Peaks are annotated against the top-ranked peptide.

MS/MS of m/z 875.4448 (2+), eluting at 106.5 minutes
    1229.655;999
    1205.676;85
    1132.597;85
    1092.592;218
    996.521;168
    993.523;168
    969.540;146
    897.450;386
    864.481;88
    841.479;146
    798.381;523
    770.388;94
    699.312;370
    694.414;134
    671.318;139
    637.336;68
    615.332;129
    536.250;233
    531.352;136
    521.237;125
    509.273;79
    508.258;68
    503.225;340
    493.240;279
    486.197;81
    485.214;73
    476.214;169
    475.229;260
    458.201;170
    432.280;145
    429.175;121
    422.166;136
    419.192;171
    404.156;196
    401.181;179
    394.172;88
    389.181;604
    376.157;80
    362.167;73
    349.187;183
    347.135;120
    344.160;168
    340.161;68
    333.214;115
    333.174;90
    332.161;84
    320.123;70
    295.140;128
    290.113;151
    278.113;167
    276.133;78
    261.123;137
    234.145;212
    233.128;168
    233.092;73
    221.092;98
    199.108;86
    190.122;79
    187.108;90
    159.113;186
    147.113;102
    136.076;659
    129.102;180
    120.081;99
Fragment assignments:
  1229.655 y10
  136.076 immonium Y
  389.181 PYQ internal
  798.381 PYQFYV internal
  699.312 PYQFY internal
  503.225 b6-H2O
  493.240 a6
  536.250 PYQF internal
  234.145 y2
  404.156 b5-H2O
  129.102 y1-H2O
  278.113 YGG internal
  290.113 b3-H2O
  969.540 y8
  841.479 y7
  432.280 y4
  531.352 y5
  422.166 b5
  694.414 y6
  615.332 y10 2+
  521.237 b6
  347.135 b4-H2O
  333.214 y3
  147.113 y1
  120.081 immonium F
  394.172 a5
  1132.597 y9
  509.273 FYVV internal
Top hit: GSYGGVPYQFYVVVSK, very strong
Precursor mass error: -1.3 ppm
Share of listed intensity explained: 59%
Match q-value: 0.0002
Neutral mass: 1748.875 Da
Order not shown by the fragments: G1-G5

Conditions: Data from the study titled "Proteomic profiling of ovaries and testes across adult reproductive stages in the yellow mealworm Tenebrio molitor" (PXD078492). The sample comes from Tenebrio molitor. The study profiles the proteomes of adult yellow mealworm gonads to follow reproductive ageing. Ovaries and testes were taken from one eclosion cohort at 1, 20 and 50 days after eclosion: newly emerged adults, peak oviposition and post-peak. Sample conditions: material: ovary; time: 1 days post-eclosion. Peptides were generated by digestion with trypsin. The instrument in this experiment was Q Exactive HF; ions were fragmented by HCD.